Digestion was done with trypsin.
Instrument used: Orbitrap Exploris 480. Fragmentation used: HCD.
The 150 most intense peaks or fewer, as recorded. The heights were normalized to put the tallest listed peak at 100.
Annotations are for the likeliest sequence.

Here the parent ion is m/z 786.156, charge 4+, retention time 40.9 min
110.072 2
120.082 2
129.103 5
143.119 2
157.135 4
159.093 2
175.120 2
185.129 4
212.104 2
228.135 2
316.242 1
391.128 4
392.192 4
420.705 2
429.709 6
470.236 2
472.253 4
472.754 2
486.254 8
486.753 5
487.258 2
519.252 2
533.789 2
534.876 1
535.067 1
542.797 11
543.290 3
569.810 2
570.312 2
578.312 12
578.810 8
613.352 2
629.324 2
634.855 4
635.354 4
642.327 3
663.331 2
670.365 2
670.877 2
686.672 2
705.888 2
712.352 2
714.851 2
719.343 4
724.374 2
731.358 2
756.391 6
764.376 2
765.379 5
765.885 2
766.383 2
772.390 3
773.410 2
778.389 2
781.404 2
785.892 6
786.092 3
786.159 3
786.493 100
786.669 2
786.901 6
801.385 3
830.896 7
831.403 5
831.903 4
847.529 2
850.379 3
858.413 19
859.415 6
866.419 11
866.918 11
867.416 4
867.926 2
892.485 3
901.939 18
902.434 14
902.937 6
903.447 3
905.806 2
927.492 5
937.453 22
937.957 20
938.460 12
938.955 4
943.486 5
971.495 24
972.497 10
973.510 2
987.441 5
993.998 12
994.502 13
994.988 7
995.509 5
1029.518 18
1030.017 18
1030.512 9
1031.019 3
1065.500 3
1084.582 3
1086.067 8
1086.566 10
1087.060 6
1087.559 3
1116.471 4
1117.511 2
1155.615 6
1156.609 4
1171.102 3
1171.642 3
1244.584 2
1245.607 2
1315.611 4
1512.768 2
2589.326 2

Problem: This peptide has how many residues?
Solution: Its length is 30 residues.

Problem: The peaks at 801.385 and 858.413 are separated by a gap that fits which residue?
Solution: That is a gap of 57.028, so it matches glycine (G) (residue mass 57.021).

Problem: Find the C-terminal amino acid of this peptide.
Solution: Arginine [R].

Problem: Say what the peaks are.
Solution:
* 175.120 = y1
* 519.252 = y4
* 719.343 = y6
* 850.379 = y7
* 987.441 = y8
* 1116.471 = y9
* 1244.584 = y10
* 1315.611 = y11
* 714.851 = y12++
* 765.379 = y13++
* 830.896 = y14++
* 866.419 = y15++
* 901.939 = y16++
* 937.453 = y17++
* 993.998 = y18++
* 1029.518 = y19++
* 686.672 = y19+++
* 1086.067 = y20++
* 724.374 = y20+++
* 1171.102 = y22++
* 801.385 = b8
* 858.413 = b9
* 429.709 = b9++
* 971.495 = b10
* 486.254 = b10++
* 1084.582 = b11
* 542.797 = b11++
* 1155.615 = b12
* 578.312 = b12++
* 634.855 = b13++
* 670.365 = b14++
* 705.888 = b15++
* 712.352 = b7-H2O
* 392.192 = b8-H2O++
* 420.705 = b9-H2O++
* 533.789 = b11-H2O++
* 569.810 = b12-NH3++
* 786.159 = p++++
* 157.135 = internal IA-CO
* 185.129 = internal IA
* 110.072 = imm H
* 486.753 = b10++ isotope
* 487.258 = b10++ 2nd isotope
* 570.312 = b12-NH3++ isotope
* 578.810 = b12++ isotope
* 635.354 = b13++ isotope
* 765.885 = y13++ isotope
* 766.383 = y13++ 2nd isotope
* 831.403 = y14++ isotope
* 831.903 = y14++ 2nd isotope
* 859.415 = b9 isotope
* 866.918 = y15++ isotope
* 867.416 = y15++ 2nd isotope
* 867.926 = y15++ 3rd isotope
* 902.434 = y16++ isotope
* 902.937 = y16++ 2nd isotope
* 937.957 = y17++ isotope
* 938.460 = y17++ 2nd isotope
* 938.955 = y17++ 3rd isotope
* 972.497 = b10 isotope
* 994.502 = y18++ isotope
* 1030.017 = y19++ isotope
* 1030.512 = y19++ 2nd isotope
* 1031.019 = y19++ 3rd isotope
* 1086.566 = y20++ isotope
* 1087.060 = y20++ 2nd isotope
* 1087.559 = y20++ 3rd isotope
* 1156.609 = b12 isotope

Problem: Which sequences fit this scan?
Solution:
- RAGTENTAGIIALAAAMTLAKEHMAEENTR, very high, 99%

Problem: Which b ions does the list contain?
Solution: b8, b9, b10, b11, b12, b13, b14 and b15.